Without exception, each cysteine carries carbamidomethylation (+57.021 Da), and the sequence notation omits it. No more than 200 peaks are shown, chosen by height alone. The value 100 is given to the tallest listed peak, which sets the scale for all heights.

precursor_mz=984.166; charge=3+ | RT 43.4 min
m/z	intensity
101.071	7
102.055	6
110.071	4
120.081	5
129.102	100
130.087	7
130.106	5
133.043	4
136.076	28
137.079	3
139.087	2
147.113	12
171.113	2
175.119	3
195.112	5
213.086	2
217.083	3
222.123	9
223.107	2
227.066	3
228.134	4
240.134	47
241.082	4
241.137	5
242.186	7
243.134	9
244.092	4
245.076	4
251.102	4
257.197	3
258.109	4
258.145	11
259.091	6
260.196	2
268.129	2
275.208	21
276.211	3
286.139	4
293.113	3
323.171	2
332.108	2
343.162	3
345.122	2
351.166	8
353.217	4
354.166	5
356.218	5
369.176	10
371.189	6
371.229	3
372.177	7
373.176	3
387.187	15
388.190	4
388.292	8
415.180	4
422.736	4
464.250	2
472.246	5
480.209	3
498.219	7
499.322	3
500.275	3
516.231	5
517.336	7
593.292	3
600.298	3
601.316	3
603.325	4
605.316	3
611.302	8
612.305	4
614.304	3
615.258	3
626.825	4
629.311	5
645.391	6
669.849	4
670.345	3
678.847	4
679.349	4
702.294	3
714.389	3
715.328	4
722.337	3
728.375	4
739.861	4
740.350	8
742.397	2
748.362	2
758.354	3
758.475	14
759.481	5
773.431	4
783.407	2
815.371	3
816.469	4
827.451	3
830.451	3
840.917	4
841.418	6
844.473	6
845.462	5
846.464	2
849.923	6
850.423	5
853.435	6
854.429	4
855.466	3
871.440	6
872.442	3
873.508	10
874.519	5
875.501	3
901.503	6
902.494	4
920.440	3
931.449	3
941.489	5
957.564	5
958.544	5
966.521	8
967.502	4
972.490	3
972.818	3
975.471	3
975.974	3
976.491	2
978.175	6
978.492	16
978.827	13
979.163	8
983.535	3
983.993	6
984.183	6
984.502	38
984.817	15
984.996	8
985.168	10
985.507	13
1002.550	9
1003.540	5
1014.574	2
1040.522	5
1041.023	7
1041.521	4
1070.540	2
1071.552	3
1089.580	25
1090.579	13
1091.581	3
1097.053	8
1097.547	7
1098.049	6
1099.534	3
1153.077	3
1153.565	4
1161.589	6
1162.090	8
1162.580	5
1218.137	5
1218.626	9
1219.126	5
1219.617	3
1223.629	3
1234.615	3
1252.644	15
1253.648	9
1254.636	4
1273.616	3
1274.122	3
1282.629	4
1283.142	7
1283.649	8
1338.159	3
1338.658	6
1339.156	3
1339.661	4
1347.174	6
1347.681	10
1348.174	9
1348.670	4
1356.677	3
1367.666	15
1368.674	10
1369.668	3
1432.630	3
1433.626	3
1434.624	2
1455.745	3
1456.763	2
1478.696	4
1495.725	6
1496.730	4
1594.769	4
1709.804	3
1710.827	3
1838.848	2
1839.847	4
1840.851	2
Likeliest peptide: EKEELELLKEDVQDYSEDLQEIKK (very strong)
Mods: none
Elemental formula: C128H208N30O49
Monoisotopic mass: 2949.4706 Da
Protein match: Mitochondrial proton/calcium exchanger protein (LETM1, O95202)
Protein positions: 565-588
Taxon: Homo sapiens
Neutral mass: 2949.476 Da
Stretches of unproven order: E1-K2, L8-K9
Fragment annotation:
129.102	y1-18
240.134	b2-18
136.076	immonium Y
1089.580	y9
275.208	y2
978.492	precursor-17^3
1252.644	y10
387.187	b3
1367.666	y11
758.475	y6
978.827	precursor-17^3 iso1
1090.579	y9 iso1
147.113	y1
258.145	b2
1368.674	y11 iso1
369.176	b3-18
873.508	y7
1347.681	y22^2 iso1
1002.550	y8
1253.648	y10 iso1
1348.174	y22^2 iso2
243.134	int EL
979.163	precursor-17^3 iso2
388.292	y3
1162.090	y19^2 iso1
1097.053	y18^2
966.521	b8-18
740.350	b6-18
611.302	b5-18
372.177	int EEL
1041.023	y17^2 iso1
101.071	immonium Q
517.336	y4
242.186	int LK
130.087	y1-17
498.219	b4-18
1097.547	y18^2 iso1
259.091	int EE
1495.725	y12
1338.658	b22^2
849.923	b14^2
371.189	int LQE
645.391	y5
1347.174	y22^2
102.055	a1
1098.049	y18^2 iso2
853.435	b7-18
1161.589	y19^2
871.440	b7
978.175	precursor-18^3
841.418	b14-17^2
130.106	y1-18 iso1
759.481	y6 iso1
874.519	y7 iso1
1040.522	y17^2
241.137	b2-18 iso1
354.166	int EEL-18
516.231	b4
629.311	b5
356.218	int LEL
850.423	b14^2 iso1
1218.137	y20^2
1348.670	y22^2 iso3
669.849	b11-18^2
1496.730	y12 iso1
228.134	int VQ
840.917	b14-18^2
258.109	int QE
967.502	b8-17
244.092	int QD
728.375	b12^2
245.076	int ED
1839.847	y15 iso1
739.861	y12-17^2
251.102	int YS
679.349	b11^2 iso1
388.190	b3 iso1
1339.661	b22^2 iso2
1041.521	y17^2 iso2
1478.696	y12-17
626.825	y10^2
241.082	int EE-18
612.305	b5-18 iso1
678.847	b11^2
1153.565	b19^2
371.229	y6-17^2
670.345	b11-18^2 iso1
343.162	int DVQ
758.354	b6
1339.156	b22^2 iso1
1153.077	y19-17^2
1091.581	y9 iso2
1369.668	y11 iso2
975.974	y16-17^2 iso1
601.316	a5
499.322	y4-18
975.471	y16-17^2
1455.745	b12
137.079	immonium Y iso1
872.442	b7 iso1
931.449	b15^2
1338.159	y22-18^2
1071.552	y9-18
257.197	y2-18
1356.677	b11
1234.615	y10-18
1709.804	y14
276.211	y2 iso1
217.083	int SE
227.066	int ED-18
783.407	b13-18^2
748.362	y12^2
1838.848	y15
223.107	int YS-28
1840.851	y15 iso2
332.108	int SED

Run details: The analysed material came from Homo sapiens. Sample details: run type: fraction series; strain: MHCC97H; material: cells; health: hepatocellular carcinoma; method: Q Exactive, data-dependent LC-MS/MS. Dissociation method: HCD.